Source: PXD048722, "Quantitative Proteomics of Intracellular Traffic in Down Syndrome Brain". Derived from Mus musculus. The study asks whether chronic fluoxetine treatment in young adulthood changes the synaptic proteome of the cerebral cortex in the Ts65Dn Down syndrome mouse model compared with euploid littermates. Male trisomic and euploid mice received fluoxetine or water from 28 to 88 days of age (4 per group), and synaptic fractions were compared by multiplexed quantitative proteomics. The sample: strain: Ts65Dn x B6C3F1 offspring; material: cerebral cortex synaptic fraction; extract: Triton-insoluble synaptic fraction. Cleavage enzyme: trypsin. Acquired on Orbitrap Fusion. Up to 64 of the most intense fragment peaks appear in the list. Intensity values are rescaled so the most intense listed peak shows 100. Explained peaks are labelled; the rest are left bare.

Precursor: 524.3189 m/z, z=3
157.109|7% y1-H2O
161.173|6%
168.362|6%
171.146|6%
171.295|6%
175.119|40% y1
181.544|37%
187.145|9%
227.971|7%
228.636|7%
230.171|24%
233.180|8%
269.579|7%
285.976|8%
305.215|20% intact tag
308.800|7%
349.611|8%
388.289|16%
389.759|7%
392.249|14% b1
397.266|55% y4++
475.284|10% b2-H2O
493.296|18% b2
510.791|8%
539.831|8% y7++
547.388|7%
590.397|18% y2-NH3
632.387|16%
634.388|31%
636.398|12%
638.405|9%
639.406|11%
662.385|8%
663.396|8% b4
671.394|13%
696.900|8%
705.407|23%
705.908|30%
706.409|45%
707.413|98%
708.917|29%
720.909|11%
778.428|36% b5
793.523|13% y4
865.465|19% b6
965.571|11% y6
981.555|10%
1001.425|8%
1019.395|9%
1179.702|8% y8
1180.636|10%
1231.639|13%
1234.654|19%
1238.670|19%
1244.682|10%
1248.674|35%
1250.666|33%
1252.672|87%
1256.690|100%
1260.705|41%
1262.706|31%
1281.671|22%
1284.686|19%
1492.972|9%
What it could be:
1) [+304.2071]-STLGDSVK[+304.2071]R (99%)
Modified residues: a TMTpro tag on the N-terminus and a TMTpro tag on K8
Elemental formula: C55[13C]14H121N15[15N]4O21
Precursor mass error: +0.8 ppm
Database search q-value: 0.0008
Protein: BTB/POZ domain-containing protein 8 (Btbd8, D3YUB6)